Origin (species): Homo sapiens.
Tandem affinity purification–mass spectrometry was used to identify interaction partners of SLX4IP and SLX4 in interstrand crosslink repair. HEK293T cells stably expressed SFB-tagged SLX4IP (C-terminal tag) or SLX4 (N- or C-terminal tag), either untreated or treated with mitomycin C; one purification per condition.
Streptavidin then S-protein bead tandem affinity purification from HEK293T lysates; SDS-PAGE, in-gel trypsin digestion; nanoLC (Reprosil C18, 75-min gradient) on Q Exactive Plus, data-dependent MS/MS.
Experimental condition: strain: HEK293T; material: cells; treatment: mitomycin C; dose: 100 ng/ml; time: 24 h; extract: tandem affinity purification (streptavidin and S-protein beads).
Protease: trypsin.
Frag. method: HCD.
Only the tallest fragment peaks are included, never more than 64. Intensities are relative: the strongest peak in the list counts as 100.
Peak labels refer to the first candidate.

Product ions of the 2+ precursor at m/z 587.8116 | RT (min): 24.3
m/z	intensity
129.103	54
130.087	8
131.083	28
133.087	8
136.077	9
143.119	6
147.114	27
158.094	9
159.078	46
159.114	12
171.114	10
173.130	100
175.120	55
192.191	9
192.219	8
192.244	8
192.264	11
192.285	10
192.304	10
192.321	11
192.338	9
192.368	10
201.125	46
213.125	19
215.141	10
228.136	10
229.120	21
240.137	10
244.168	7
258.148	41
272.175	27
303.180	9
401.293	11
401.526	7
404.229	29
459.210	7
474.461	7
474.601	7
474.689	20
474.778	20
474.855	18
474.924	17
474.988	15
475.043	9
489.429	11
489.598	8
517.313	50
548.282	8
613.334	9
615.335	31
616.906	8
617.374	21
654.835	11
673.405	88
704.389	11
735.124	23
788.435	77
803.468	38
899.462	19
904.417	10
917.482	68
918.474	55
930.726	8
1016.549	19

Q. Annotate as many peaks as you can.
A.
131.083,a2
158.094,y1-NH3
159.078,b2
175.120,y1
240.137,b3-H2O
258.148,b3
303.180,y2
404.229,y3
517.313,y4
673.405,y6
788.435,y7
899.462,y8-H2O
917.482,y8
1016.549,y9

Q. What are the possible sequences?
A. SAVEDGVLTQR
Confidence: high
Not ruled out: none